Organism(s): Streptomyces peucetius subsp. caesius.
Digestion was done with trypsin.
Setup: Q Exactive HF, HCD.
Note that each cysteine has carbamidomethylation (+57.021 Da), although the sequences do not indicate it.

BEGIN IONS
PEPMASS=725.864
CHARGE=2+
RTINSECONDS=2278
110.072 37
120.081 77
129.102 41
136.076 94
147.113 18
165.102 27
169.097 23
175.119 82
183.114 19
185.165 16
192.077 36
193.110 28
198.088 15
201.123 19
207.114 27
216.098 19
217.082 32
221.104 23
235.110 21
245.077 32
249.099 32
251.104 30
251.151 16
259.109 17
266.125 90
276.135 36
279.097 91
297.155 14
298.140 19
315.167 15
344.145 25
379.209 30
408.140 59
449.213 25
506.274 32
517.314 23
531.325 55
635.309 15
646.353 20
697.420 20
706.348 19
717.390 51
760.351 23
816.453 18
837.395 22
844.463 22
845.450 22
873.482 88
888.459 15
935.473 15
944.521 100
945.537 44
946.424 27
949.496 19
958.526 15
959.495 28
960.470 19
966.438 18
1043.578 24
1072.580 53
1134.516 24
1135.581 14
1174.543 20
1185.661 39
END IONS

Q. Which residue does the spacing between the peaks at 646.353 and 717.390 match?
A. Observed difference: 71.037. Matching residue: alanine (A). Residue mass: 71.037.

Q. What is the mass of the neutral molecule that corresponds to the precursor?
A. From (m/z − 1.00728) × 2 we get 1449.713 Da.

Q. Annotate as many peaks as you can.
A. 136.076 [immonium Y], 175.119 [y1], 251.104 [a2], 279.097 [b2], 344.145 [internal DEV], 408.140 [b3], 531.325 [y5], 646.353 [y6], 717.390 [y7], 816.453 [y8], 873.482 [y9], 944.521 [y10], 1043.578 [y11]

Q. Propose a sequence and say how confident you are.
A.
#1 YDEVAGVADASVVR (very high, 99%)

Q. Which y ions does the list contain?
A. y1, y5, y6, y7, y8, y9, y10 and y11.